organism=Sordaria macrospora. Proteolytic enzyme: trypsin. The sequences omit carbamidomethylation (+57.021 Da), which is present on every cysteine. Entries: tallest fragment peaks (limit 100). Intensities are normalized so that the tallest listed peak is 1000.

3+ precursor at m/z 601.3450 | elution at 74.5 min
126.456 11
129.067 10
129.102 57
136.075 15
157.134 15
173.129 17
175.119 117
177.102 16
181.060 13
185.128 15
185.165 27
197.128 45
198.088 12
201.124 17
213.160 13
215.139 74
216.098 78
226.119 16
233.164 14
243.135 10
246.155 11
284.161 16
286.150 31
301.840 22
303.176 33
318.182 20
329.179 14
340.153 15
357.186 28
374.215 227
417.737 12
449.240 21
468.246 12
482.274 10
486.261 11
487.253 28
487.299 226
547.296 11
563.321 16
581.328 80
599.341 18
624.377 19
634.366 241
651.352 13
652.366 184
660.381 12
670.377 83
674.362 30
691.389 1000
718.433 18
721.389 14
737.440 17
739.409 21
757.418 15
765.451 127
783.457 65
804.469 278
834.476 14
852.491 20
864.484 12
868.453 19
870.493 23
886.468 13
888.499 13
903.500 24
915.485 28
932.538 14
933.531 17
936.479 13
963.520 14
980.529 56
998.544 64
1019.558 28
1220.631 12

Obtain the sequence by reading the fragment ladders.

In neutral form, the 3+ precursor at m/z 601.3450 has a mass of 1801.013 Da.

We read the y series from the C-terminus, starting from water plus a proton (19.018):
y1 175.119: +156.101 = R
y2 303.176: +128.057 = Q
y3 374.215: +71.039 = A
y4 487.299: +113.084 = L/I
y5 634.366: +147.067 = F
y6 691.389: +57.023 = G
y7 804.469: +113.080 = L/I
y8 932.538: +128.069 = Q
y9 1019.558: +87.020 = S
What remains between the final y ion and the whole peptide (MH+)? 782.46 = a stretch of undetermined residues

Reading the b ions from the N-terminus, with a proton (1.007) as the start:
b2 243.135: +242.128 = possibly E + L/I, or K + N (order not shown)
b4 486.261: +243.126 = possibly D + K, or R + S (order not shown)
b5 599.341: +113.080 = L/I
b6 670.377: +71.036 = A
b7 783.457: +113.080 = L/I
b8 870.493: +87.036 = S
b9 998.544: +128.051 = Q

Partial sequence: [gap 242.128][gap 243.126]LALSQLGFLAQR. Leu and Ile weigh the same, so both are written L.

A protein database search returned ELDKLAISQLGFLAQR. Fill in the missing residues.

Gap 242.128 -> EL (242.127)
Gap 243.126 -> DK (243.122)
Calculated mass 1801.010 Da; observed 1801.013 Da.

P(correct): 0.99
Peak assignments:
* 691.389 = y6
* 804.469 = y7
* 634.366 = y5
* 374.215 = y3
* 487.299 = y4
* 652.366 = b6-H2O
* 765.451 = b7-H2O
* 175.119 = y1
* 670.377 = b6
* 581.328 = b5-H2O
* 216.098 = internal-SQ
* 215.139 = a2
* 783.457 = b7
* 998.544 = b9
* 980.529 = b9-H2O
* 303.176 = y2
* 286.150 = y2-NH3
* 674.362 = y6-NH3
* 1019.558 = y9
* 357.186 = y3-NH3
* 870.493 = b8
* 852.491 = b8-H2O
* 318.182 = internal-LGF
* 599.341 = b5
* 173.129 = internal-IS-CO
* 201.124 = internal-IS
* 185.128 = internal-LA
* 157.134 = internal-LA-CO
* 340.153 = b3-H2O
* 329.179 = internal-ISQ
* 932.538 = y8
* 198.088 = internal-SQ-H2O
* 468.246 = b4-H2O
* 486.261 = b4
* 243.135 = b2